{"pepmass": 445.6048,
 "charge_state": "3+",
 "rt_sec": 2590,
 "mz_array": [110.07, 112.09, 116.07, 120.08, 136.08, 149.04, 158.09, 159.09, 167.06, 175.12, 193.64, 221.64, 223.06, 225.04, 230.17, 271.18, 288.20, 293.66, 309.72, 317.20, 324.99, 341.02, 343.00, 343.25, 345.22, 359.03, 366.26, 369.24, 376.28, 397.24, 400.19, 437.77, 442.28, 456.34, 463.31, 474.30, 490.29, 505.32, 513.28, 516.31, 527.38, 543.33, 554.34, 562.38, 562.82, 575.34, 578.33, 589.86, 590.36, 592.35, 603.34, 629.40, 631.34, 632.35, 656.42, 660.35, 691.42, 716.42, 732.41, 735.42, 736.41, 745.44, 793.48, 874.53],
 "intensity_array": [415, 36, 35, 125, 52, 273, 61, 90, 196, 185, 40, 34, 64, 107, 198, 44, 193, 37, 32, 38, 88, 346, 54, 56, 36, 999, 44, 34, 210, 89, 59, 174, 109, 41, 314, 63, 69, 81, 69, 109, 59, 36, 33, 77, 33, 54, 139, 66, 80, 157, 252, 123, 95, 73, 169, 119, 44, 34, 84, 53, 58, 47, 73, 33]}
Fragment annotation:
y1 376.28
y2 463.31
y3 562.38
y8++ 589.86
b3 400.19
b4 513.28
b5 660.35
a5 632.35
imm. R-NH3 112.09
imm. F 120.08
intact tag 230.17
y8++ isotope 590.36
Proposed peptides:
#1 RQDLFIVSK(tmt) (0.90)
Theoretical neutral mass: 1333.7921 Da; Error: +0.4 ppm; Taxon: Mus musculus; Observed mass: 1333.793 Da

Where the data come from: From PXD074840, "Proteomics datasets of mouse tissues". The sample was taken from Mus musculus. Sample conditions: strain: C57BL/6N; sex: male and female mixed in TMT set. Enzyme: trypsin. Acquisition: HCD on Orbitrap Exploris 240.